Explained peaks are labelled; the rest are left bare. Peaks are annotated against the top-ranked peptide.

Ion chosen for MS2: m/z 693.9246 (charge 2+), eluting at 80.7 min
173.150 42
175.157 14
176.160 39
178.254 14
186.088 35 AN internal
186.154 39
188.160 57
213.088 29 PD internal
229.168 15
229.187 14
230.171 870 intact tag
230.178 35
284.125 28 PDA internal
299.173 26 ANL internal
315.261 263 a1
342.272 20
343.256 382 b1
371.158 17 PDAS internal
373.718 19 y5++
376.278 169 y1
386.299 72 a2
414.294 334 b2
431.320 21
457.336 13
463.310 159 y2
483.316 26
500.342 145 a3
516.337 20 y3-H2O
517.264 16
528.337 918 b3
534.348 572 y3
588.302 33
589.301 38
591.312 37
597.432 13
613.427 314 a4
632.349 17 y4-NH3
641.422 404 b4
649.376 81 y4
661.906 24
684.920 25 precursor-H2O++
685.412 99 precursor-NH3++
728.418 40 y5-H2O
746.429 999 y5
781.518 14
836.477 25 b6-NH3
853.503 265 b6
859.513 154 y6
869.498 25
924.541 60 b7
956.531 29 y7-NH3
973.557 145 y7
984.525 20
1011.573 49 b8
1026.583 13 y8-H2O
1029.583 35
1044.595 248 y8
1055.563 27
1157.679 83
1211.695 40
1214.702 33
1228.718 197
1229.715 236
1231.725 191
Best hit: [+229.1629]-LANLPDASK[+229.1629]
Estimated probability: 99%
Modified residues: a TMT 6/10/11-plex tag on the N-terminus and a TMT 6/10/11-plex tag on K9
Precursor error: +4.5 ppm
Intensity explained: 83%
Bonds covered: 8 of 8
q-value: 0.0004
Protein match: Uncharacterized protein (Dhaf_2993, B8FYU3)
Residues: 47-55
Stretches of unproven order: none

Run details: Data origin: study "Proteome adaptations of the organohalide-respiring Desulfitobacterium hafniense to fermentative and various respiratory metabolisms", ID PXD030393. The sample was sourced from Desulfitobacterium hafniense DCB-2. Enzyme: trypsin. The fragmentation method was HCD, and the measurements were made on Orbitrap Fusion Lumos.